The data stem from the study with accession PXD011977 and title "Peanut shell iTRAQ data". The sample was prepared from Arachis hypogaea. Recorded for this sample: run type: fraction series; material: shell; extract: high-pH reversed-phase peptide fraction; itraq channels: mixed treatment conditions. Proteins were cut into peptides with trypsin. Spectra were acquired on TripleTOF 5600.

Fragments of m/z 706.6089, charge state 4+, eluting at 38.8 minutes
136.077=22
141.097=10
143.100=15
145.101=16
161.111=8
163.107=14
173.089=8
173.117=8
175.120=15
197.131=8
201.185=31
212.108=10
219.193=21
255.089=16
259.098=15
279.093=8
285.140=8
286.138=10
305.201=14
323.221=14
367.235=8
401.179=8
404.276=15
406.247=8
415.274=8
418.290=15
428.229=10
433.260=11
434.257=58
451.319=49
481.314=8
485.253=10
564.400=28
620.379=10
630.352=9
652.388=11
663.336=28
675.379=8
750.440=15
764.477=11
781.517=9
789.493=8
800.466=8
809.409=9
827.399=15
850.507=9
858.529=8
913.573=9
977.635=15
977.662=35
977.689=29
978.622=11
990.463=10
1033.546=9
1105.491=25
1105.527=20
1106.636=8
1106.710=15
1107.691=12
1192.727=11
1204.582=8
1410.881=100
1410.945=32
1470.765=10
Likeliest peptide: (itraq8)-ETEYYDVLGVSPTATEAEIK(itraq8)
Est. probability: 90%
Modifications: an iTRAQ 8-plex tag on the N-terminus and an iTRAQ 8-plex tag on K20 | Theoretical neutral mass: 2822.4687 Da | Mass error: -22.0 ppm | Precursor neutral mass: 2822.406 Da | Order not fixed by the main ion series: T2-Y4, L8-E16, A17-E18
Matched peaks:
- y1, 451.319
- y2, 564.400
- y4, 764.477
- b1, 434.257
- b4, 827.399
- b5, 990.463
- b6, 1105.491
- b7, 1204.582
- b4-H2O, 809.409
- int(SPT), 286.138
- imm. Y, 136.077